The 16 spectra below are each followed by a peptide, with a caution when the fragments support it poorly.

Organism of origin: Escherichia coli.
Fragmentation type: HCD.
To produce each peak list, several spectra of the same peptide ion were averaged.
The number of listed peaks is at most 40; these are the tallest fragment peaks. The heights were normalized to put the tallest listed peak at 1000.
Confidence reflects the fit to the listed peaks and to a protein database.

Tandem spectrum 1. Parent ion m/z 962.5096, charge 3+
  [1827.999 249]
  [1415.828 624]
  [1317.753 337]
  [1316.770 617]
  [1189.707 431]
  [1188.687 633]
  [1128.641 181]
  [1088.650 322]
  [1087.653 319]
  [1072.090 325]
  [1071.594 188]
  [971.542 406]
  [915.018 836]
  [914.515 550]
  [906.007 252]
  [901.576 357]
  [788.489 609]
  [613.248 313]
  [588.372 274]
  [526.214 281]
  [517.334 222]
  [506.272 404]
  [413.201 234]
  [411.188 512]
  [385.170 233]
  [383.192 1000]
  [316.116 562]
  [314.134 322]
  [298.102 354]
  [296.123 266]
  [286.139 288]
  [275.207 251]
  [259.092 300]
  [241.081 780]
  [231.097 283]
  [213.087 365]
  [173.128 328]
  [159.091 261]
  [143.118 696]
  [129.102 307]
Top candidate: EEGIDSLSLNPDTVVQTWLSLAELKK (99%)
Explained intensity: 82%
Peak identities: 129.102: y1-H2O, 159.091: immonium W, 213.087: internal-PD, 231.097: a2, 241.081: b2-H2O, 259.092: b2, 275.207: y2, 286.139: internal-GID, 296.123: internal-PDT-H2O, 298.102: b3-H2O, 314.134: internal-PDT, 316.116: b3, 411.188: b4-H2O, 413.201: internal-PDTV, 517.334: y4, 526.214: b5-H2O, 588.372: y5, 613.248: b6-H2O, 788.489: y7, 901.576: y8, 906.007: y16-NH3^2, 914.515: y16^2, 915.018: y16^2 13C, 971.542: y17^2, 1071.594: y19^2, 1072.090: y19^2 13C, 1087.653: y9, 1088.650: y9 13C, 1188.687: y10, 1189.707: y10 13C, 1316.770: y11, 1317.753: y11 13C, 1415.828: y12, 1827.999: y16

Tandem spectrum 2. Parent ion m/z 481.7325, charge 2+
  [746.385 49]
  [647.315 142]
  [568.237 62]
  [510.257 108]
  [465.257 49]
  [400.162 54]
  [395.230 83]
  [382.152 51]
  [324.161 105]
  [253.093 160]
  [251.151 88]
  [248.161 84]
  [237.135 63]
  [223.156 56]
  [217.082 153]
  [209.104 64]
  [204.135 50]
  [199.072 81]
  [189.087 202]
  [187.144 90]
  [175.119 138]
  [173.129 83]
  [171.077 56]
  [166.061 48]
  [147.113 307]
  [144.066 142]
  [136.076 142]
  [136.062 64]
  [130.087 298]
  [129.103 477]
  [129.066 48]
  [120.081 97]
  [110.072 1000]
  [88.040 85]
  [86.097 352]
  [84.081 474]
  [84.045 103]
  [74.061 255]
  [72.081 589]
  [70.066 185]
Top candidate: DTVHDFTK (99%)
Explained intensity: 73%
Peak identities: 72.081: immonium V, 74.061: immonium T, 84.081: immonium K-NH3, 88.040: a1, 110.072: immonium H, 120.081: immonium F, 129.103: y1-H2O, 130.087: y1-NH3, 147.113: y1, 189.087: a2, 199.072: b2-H2O, 217.082: b2, 237.135: internal-VH, 248.161: y2, 253.093: internal-HD, 324.161: y5^2, 395.230: y3, 400.162: internal-HDF, 510.257: y4, 568.237: b5, 647.315: y5, 746.385: y6

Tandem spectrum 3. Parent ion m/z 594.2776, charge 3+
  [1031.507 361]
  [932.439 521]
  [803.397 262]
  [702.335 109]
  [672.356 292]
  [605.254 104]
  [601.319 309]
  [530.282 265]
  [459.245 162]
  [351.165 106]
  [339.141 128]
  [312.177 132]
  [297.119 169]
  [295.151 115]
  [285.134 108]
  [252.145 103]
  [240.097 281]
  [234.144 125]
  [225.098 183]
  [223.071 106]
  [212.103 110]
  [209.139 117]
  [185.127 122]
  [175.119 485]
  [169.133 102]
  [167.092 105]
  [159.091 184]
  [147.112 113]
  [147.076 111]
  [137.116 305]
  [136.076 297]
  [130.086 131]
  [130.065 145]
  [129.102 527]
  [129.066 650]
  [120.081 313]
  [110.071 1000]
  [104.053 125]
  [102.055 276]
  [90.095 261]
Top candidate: E[Glu->pyro-Glu]QGVNSH[Oxidation]VEMAAAFHR (65%); else E[Glu->pyro-Glu]QGVNSHVEM[Oxidation]AAAFHR (30%)
Peak identities (first sequence): 102.055: immonium E, 104.053: immonium M, 110.071: immonium H, 120.081: immonium F, 175.119: y1, 212.103: a2, 223.071: b2-NH3, 240.097: b2, 285.134: internal-FH, 295.151: y2-NH3, 297.119: b3, 312.177: y2, 459.245: y3, 530.282: y4, 601.319: y5, 672.356: y6, 803.397: y7, 932.439: y8, 1031.507: y9

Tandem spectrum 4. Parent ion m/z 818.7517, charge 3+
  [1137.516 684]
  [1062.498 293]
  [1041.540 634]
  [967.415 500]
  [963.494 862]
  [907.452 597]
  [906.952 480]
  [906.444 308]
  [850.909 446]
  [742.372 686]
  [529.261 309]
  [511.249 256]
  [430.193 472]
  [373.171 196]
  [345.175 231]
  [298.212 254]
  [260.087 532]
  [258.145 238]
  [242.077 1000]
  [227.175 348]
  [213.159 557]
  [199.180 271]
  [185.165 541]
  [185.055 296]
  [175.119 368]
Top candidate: DSGLGVLITDHNVRETLAVC[Carbamidomethyl]ER (90%)
Explained intensity: 78%
Peak identities: 175.119: y1, 185.055: b2-H2O, 185.165: internal-VL-CO, 199.180: internal-LI-CO, 213.159: internal-VL, 227.175: internal-LI, 242.077: b3-H2O, 258.145: internal-SGL, 260.087: b3, 345.175: a4, 373.171: b4, 430.193: b5, 511.249: b6-H2O, 529.261: b6, 742.372: y12^2, 906.952: y15^2, 907.452: y15^2 13C, 963.494: y16^2, 1041.540: y18^2

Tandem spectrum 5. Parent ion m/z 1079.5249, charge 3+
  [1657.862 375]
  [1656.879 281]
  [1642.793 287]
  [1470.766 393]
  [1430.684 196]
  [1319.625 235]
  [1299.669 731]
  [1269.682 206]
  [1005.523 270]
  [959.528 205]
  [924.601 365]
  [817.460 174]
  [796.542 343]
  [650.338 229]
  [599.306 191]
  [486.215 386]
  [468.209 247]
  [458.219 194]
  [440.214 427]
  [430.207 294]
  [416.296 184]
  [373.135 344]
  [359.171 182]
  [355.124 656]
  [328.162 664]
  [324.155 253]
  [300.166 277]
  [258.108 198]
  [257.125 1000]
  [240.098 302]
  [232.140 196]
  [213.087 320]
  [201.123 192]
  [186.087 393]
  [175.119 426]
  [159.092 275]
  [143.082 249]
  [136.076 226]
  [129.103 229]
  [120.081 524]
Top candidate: EQDIIPPESWIGAGTPDMPGGEAAMVELLGR (90%)
Explained intensity: 52%
Peak identities: 143.082: internal-AA, 159.092: immonium W, 175.119: y1, 186.087: internal-GAG, 213.087: internal-PD, 232.140: y2, 240.098: b2-H2O, 258.108: b2, 300.166: internal-WI, 324.155: internal-PPE, 355.124: b3-H2O, 373.135: b3, 458.219: a4, 468.209: b4-H2O, 486.215: b4, 599.306: b5, 650.338: y13^2, 817.460: y7, 959.528: y9, 1299.669: y13, 1319.625: y26^2, 1642.793: y16

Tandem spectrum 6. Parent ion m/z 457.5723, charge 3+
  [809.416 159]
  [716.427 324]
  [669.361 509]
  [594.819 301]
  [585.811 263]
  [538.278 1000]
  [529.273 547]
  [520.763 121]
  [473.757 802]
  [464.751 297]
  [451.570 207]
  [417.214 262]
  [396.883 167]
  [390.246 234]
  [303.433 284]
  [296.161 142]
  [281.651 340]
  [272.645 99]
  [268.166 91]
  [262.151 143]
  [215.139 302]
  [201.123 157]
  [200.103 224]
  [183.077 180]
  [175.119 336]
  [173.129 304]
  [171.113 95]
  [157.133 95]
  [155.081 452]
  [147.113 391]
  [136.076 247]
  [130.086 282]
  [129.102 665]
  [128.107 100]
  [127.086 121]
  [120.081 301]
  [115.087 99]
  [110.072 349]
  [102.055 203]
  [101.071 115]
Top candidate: E[Glu->pyro-Glu]ALELRDGDKSR (99%)
Explained intensity: 46%
Peak identities: 102.055: immonium E, 155.081: a2, 175.119: y1, 183.077: b2, 262.151: y2, 268.166: a3, 272.645: y5-H2O^2, 281.651: y5^2, 296.161: b3, 390.246: y3, 396.883: y10^3, 417.214: y7^2, 451.570: precursor-H2O^3, 464.751: y8-H2O^2, 473.757: y8^2, 529.273: y9-H2O^2, 585.811: y10-H2O^2, 594.819: y10^2, 809.416: b7

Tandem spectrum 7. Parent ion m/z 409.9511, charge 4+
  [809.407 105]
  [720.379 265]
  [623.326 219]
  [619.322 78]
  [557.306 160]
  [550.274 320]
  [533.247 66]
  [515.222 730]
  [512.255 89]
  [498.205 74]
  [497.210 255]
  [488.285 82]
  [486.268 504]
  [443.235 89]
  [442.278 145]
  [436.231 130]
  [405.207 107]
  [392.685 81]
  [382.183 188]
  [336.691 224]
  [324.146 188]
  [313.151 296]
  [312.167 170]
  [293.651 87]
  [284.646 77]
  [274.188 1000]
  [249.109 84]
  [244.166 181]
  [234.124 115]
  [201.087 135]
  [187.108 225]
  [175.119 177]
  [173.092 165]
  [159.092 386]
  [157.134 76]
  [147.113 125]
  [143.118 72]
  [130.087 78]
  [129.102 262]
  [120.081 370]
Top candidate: ERNDVDVWHPDVR (99%)
Explained intensity: 52%
Peak identities: 159.092: immonium W, 175.119: y1, 249.109: b4-H2O^2, 274.188: y2, 312.167: y5^2, 324.146: internal-WH, 382.183: b3-H2O, 405.207: y6^2, 486.268: y4, 497.210: b4-H2O, 498.205: b4-H2O 13C, 512.255: y8^2, 515.222: b4, 623.326: y5, 809.407: y6

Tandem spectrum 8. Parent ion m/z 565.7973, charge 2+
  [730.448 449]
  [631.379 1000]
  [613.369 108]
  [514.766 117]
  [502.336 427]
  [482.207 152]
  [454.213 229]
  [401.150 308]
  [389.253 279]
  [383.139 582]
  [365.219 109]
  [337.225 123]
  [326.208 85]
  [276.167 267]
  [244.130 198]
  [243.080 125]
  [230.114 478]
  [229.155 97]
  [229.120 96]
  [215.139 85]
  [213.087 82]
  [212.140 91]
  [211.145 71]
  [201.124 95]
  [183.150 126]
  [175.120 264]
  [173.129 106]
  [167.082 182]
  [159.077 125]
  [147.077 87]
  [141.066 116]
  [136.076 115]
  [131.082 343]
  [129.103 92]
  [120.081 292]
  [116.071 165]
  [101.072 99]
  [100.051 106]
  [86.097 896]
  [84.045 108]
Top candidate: E[Glu->pyro-Glu]MGTVELLTR (99%)
Explained intensity: 67%
Peak identities: 84.045: a1, 86.097: immonium L/I, 131.082: internal-GT-CO, 141.066: internal-GT-H2O, 159.077: internal-GT, 173.129: internal-TV-CO, 175.120: y1, 201.124: internal-TV, 215.139: internal-LT, 229.120: internal-VE, 243.080: b2, 276.167: y2, 383.139: b4-H2O, 389.253: y3, 401.150: b4, 482.207: b5-H2O, 502.336: y4, 613.369: y5-H2O, 631.379: y5, 730.448: y6

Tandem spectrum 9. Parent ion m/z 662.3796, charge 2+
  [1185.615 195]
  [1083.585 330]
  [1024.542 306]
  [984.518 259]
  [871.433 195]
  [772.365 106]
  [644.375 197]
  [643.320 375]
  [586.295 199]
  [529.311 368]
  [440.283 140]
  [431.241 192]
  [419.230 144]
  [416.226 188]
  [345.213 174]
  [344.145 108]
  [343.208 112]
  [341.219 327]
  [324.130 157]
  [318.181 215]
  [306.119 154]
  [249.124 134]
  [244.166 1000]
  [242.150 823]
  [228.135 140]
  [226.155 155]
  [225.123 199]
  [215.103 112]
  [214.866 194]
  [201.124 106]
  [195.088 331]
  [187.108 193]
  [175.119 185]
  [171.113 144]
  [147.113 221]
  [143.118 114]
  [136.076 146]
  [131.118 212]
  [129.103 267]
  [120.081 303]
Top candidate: DVELLDVKPAPK (90%)
Explained intensity: 22%
Peak identities: 129.103: y1-H2O, 147.113: y1, 187.108: a2, 215.103: b2, 226.155: y2-H2O, 244.166: y2, 344.145: b3

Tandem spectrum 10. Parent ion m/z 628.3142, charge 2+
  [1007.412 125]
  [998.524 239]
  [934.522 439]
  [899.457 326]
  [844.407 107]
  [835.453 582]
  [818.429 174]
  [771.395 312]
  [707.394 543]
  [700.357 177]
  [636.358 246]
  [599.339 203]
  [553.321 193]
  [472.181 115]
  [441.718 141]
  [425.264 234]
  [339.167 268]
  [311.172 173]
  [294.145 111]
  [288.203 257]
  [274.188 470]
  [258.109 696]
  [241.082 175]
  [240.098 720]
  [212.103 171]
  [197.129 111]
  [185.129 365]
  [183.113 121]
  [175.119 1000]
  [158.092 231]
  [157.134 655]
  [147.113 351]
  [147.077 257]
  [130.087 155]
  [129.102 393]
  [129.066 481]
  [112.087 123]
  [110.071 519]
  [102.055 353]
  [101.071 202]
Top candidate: EQVQAM[Oxidation]QHLR (99%)
Explained intensity: 64%
Peak identities: 101.071: immonium Q, 102.055: a1, 110.071: immonium H, 112.087: immonium R-NH3, 158.092: y1-NH3, 175.119: y1, 240.098: b2-H2O, 241.082: b2-NH3, 258.109: b2, 288.203: y2, 339.167: b3-H2O, 425.264: y3, 441.718: y7-NH3^2, 553.321: y4, 636.358: y5-CH4SO, 700.357: y5, 707.394: y6-CH4SO, 771.395: y6, 835.453: y7-CH4SO, 899.457: y7, 934.522: y8-CH4SO, 998.524: y8

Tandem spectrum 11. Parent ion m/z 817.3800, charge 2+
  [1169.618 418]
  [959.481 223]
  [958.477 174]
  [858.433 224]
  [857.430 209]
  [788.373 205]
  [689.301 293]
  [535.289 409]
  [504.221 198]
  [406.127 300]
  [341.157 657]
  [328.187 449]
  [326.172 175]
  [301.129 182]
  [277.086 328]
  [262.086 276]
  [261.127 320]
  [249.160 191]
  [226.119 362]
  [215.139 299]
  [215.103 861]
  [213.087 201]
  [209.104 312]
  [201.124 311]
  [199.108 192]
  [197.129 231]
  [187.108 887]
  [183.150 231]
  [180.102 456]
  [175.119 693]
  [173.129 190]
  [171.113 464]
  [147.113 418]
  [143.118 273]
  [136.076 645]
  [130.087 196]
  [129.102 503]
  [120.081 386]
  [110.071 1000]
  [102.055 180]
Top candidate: DVLM[Oxidation]EEIVANYHAN (90%)
Explained intensity: 39%
Peak identities: 102.055: immonium E, 110.071: immonium H, 136.076: immonium Y, 187.108: a2, 215.103: b2, 328.187: b3, 341.157: y3, 406.127: internal-M[Oxidation]EE, 504.221: y4, 689.301: y6, 788.373: y7

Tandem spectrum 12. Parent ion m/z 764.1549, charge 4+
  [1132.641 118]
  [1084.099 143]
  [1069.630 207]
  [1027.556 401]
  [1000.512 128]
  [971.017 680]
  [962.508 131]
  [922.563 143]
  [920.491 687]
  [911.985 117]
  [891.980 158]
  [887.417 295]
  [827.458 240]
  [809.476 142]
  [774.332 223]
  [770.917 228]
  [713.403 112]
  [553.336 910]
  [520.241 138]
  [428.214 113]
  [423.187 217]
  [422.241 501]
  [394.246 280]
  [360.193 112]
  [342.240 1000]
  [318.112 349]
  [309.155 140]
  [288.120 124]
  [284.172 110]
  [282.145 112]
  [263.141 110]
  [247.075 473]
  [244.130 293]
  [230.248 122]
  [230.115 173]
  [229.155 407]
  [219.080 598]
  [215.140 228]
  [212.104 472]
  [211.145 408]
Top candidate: DMALEDVLIITGELDENLFLAARNLHK (99%)
Explained intensity: 51%
Peak identities: 215.140: internal-IT, 219.080: a2, 247.075: b2, 284.172: y2, 288.120: internal-TGE, 318.112: b3, 713.403: y12^2, 770.917: y13^2, 774.332: b7, 809.476: y7, 827.458: y14^2, 887.417: b8, 891.980: y15^2, 911.985: y16-NH3^2, 920.491: y16^2, 922.563: y8, 962.508: y17-NH3^2, 971.017: y17^2, 1000.512: b9, 1027.556: y18^2, 1069.630: y9, 1084.099: y19^2

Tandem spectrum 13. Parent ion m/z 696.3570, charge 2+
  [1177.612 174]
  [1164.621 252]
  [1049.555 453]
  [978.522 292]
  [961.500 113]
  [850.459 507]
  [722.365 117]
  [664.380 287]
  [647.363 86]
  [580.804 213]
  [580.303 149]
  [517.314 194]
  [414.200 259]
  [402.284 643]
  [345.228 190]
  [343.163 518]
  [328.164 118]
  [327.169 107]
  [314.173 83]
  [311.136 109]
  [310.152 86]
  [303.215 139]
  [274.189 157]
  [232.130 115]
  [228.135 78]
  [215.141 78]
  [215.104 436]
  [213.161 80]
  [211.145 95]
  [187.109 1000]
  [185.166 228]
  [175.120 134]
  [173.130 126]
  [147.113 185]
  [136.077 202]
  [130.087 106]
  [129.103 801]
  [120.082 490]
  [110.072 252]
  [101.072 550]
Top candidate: DVQAQWFDVRK (99%)
Explained intensity: 76%
Peak identities: 101.072: immonium Q, 120.082: immonium F, 129.103: y1-H2O, 130.087: y1-NH3, 147.113: y1, 187.109: a2, 215.104: b2, 228.135: internal-VQ, 303.215: y2, 328.164: internal-QAQ, 343.163: b3, 402.284: y3, 414.200: b4, 517.314: y4, 580.303: y9-H2O^2, 580.804: y9-NH3^2, 664.380: y5, 850.459: y6, 961.500: y7-NH3, 978.522: y7, 1049.555: y8, 1177.612: y9

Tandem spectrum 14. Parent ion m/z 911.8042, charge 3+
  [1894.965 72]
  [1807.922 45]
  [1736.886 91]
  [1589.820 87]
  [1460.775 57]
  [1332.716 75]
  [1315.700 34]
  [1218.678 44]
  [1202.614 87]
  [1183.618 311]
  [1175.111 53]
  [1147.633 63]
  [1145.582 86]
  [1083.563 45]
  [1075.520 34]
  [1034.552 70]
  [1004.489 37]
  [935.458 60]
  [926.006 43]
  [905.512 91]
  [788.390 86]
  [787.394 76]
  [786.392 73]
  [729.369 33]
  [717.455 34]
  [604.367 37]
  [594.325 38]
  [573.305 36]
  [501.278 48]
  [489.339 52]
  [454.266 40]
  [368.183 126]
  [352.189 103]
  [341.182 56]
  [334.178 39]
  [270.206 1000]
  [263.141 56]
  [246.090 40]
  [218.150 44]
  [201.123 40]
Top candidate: EETPVTPQ[Deamidated]PPDILLGPLFNDVQNAK (90%)
Explained intensity: 12%
Peak identities: 201.123: y2-NH3, 218.150: y2, 573.305: y10^2, 788.390: y7, 926.006: y17^2, 935.458: y8, 1202.614: y11, 1315.700: y12

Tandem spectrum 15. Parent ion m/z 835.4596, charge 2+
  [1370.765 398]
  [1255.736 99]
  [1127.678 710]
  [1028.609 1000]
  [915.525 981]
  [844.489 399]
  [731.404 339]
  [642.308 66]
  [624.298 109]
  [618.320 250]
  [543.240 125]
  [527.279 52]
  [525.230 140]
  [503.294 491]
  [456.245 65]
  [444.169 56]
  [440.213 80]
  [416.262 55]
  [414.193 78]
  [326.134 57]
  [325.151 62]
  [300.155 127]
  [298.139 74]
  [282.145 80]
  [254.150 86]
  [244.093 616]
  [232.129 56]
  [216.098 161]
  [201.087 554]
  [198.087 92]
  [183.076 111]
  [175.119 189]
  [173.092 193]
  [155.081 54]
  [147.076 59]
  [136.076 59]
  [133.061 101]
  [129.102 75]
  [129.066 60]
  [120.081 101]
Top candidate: EAVN[Deamidated]QVIALLDSGALR (99%)
Explained intensity: 88%
Peak identities: 129.066: internal-GA, 173.092: a2, 175.119: y1, 183.076: b2-H2O, 198.087: internal-SGA-H2O, 201.087: b2, 216.098: internal-SGA, 244.093: internal-N[Deamidated]Q, 282.145: b3-H2O, 300.155: b3, 414.193: internal-AVN[Deamidated]Q, 416.262: y4, 456.245: internal-N[Deamidated]QVI, 503.294: y5, 525.230: b5-H2O, 543.240: b5, 618.320: y6, 624.298: b6-H2O, 642.308: b6, 731.404: y7, 844.489: y8, 915.525: y9, 1028.609: y10, 1127.678: y11, 1255.736: y12, 1370.765: y13

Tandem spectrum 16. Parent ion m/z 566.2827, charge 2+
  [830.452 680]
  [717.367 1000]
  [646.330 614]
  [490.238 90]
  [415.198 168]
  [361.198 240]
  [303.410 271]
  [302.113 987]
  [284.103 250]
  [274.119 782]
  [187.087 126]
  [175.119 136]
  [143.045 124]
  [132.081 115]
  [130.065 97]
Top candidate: DWLAGVEWR (99%)
Explained intensity: 87%
Peak identities: 175.119: y1, 274.119: a2, 284.103: b2-H2O, 302.113: b2, 361.198: y2, 415.198: b3, 490.238: y3, 646.330: y5, 717.367: y6, 830.452: y7